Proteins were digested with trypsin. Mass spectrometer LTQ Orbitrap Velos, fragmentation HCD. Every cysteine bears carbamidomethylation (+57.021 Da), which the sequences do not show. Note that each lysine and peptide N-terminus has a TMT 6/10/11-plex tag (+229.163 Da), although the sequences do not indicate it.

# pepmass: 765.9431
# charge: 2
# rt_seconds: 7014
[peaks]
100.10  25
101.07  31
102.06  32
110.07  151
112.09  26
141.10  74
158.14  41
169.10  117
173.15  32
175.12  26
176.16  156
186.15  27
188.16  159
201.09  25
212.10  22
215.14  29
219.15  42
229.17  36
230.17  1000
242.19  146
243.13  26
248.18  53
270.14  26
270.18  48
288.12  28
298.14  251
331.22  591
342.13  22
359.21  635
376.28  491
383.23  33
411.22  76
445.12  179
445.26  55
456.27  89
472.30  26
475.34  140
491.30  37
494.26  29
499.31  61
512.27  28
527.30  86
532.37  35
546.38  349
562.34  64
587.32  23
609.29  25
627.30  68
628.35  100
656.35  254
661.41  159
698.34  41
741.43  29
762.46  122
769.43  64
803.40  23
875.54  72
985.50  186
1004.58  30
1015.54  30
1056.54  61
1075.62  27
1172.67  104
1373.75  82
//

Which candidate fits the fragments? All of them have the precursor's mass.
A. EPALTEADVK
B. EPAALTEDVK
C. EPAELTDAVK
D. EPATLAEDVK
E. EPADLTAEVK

Chosen: C (EPAELTDAVK). How many b and y ions does each candidate match? 11 for A, 9 for B, 16 for C, 11 for D and 9 for E.

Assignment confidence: 99%
Explained peaks: 102.06 = imm E | 141.10 = int PA-CO | 169.10 = int PA | 201.09 = int AE | 215.14 = int LT | 230.17 = cleaved tag | 243.13 = int EL | 288.12 = int TDA | 298.14 = int PAE | 331.22 = a1 | 359.21 = b1 | 376.28 = y1 | 411.22 = int PAEL | 456.27 = b2 | 475.34 = y2 | 499.31 = a3 | 512.27 = int PAELT | 527.30 = b3 | 546.38 = y3 | 627.30 = int PAELTD | 628.35 = a4 | 656.35 = b4 | 661.41 = y4 | 741.43 = a5 | 762.46 = y5 | 769.43 = b5 | 875.54 = y6 | 985.50 = b7 | 1004.58 = y7 | 1056.54 = b8 | 1075.62 = y8 | 1172.67 = y9